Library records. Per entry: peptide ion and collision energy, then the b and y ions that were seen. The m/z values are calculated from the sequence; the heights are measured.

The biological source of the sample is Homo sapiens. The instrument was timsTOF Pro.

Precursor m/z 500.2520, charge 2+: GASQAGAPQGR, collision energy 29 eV
415.194;47.29 "b5"
457.252;100.00 "y4"
528.289;38.04 "y5"
543.252;66.31 "b7"
585.310;85.89 "y6"
656.347;58.15 "y7"
768.363;37.50 "b9"
784.406;46.73 "y8"
871.438;57.62 "y9"

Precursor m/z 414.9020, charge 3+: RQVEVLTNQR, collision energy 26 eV
285.167;10.65 "b2"
303.178;30.27 "y2"
384.235;17.31 "b3"
417.220;18.30 "y3"
513.278;36.11 "b4"
518.268;100.00 "y4"
612.346;14.64 "b5"
631.352;53.42 "y5"
725.430;14.15 "b6"
730.421;22.30 "y6"
859.463;6.32 "y7"

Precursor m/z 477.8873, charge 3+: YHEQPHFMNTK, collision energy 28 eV
301.130;39.33 "b2"
328.145;51.32 "b5++"
362.203;48.66 "y3"
396.675;85.35 "b6++"
430.172;69.34 "b3"
437.716;100.00 "y7++"
493.244;39.33 "y4"
535.729;70.65 "b8++"
558.231;93.99 "b4"
640.312;43.33 "y5"
792.342;41.33 "b6"
874.424;77.98 "y7"
939.411;16.00 "b7"
1002.483;43.33 "y8"

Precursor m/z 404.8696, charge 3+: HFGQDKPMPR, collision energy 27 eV
272.172;40.43 "y2"
285.135;44.26 "b2"
342.156;21.70 "b3"
403.212;67.68 "y3"
405.698;51.90 "b7++"
470.215;42.14 "b4"
500.265;100.00 "y4"
585.242;58.30 "b5"
628.360;38.31 "y5"
713.337;28.93 "b6"
743.387;38.31 "y6"
871.445;34.47 "y7"
928.467;25.10 "y8"

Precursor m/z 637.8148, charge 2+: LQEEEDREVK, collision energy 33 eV
242.150;87.60 "b2"
371.193;52.88 "b3"
500.235;16.53 "b4"
629.278;21.48 "b5"
904.437;100.00 "y7"
1029.448;95.85 "b8"
1033.480;68.60 "y8"
1161.538;40.50 "y9"

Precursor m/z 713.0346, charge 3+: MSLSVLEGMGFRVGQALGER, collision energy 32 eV
361.183;59.72 "y3"
474.267;45.46 "y4"
689.356;64.94 "y13++"
810.420;49.34 "y15++"
903.470;68.16 "y17++"
948.453;100.00 "b9"
1189.644;37.01 "y11"

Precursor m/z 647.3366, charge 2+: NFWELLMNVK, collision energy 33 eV
360.224;93.26 "y3"
491.265;50.44 "y4"
604.349;92.43 "y5"
717.433;100.00 "y6"
846.475;81.49 "y7"
1032.555;83.20 "y8"

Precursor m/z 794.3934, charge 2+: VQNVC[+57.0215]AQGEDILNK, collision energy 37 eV
228.134;47.27 "b2"
261.156;40.09 "y2"
342.177;100.00 "b3"
374.240;29.54 "y3"
441.246;36.28 "b4"
487.324;24.48 "y4"
601.276;40.50 "b5"
602.351;22.36 "y5"
672.313;29.96 "b6"
731.393;40.92 "y6"
788.415;77.20 "y7"
800.372;35.86 "b7"
857.393;23.63 "b8"
916.473;77.64 "y8"
986.436;35.86 "b9"
987.511;55.71 "y9"
1101.463;15.61 "b10"
1147.541;64.11 "y10"
1214.547;15.19 "b11"
1246.610;21.09 "y11"
1360.653;14.77 "y12"

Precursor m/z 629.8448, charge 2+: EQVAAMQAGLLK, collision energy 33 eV
258.108;66.94 "b2"
357.177;63.09 "b3"
428.214;100.00 "b4"
501.340;51.56 "y5"
629.398;44.60 "y6"
630.292;46.92 "b6"
760.439;73.10 "y7"
831.476;96.14 "y8"
902.513;68.46 "y9"
999.493;49.22 "b10"
1001.581;96.92 "y10"

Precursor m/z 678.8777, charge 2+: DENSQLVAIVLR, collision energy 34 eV
359.120;100.00 "b3"
387.271;37.50 "y3"
670.461;65.43 "y6"
786.363;65.43 "b7"
970.484;47.07 "b9"